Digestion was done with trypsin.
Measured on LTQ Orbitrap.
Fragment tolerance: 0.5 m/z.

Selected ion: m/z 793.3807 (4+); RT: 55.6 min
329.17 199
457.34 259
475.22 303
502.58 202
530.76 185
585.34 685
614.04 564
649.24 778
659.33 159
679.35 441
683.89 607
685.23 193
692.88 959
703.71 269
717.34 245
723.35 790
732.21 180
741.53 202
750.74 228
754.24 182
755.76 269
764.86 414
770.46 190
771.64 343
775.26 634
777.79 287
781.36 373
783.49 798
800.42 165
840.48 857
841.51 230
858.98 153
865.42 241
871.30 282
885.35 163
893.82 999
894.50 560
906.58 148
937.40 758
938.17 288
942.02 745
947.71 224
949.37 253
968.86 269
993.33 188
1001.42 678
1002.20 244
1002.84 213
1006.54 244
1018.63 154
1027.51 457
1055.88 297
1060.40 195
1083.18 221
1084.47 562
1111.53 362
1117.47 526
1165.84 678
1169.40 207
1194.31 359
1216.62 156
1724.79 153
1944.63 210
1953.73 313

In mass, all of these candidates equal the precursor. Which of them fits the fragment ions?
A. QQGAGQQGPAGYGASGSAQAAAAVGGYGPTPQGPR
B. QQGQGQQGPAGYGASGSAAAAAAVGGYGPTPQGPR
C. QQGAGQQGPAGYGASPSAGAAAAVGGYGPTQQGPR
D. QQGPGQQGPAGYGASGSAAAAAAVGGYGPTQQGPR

Selected: D, QQGPGQQGPAGYGASGSAAAAAAVGGYGPTQQGPR. Counting the matched b and y ions gives 4 for A, 4 for B, 14 for C and 23 for D.

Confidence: near certain
Annotation: y3 329.17, y4 457.34, b10^2 475.22, y9^2 502.58, y10^2 530.76, y5 585.34, b15^2 692.88, b17^2 764.86, b8 781.36, y7 783.49, b18^2 800.42, y8 840.48, y8 isotope 841.51, y19^2 865.42, b20^2 871.30, y20^2 893.82, y21^2 937.40, b10 949.37, y23^2 1001.42, b11 1006.54, b24-H2O^2 1018.63, b24^2 1027.51, b25^2 1055.88, y10 1060.40, y24^2 1083.18, b26^2 1084.47, y25^2 1111.53, y11 1117.47, b27^2 1165.84, b28^2 1194.31, y12 1216.62, b20-NH3 1724.79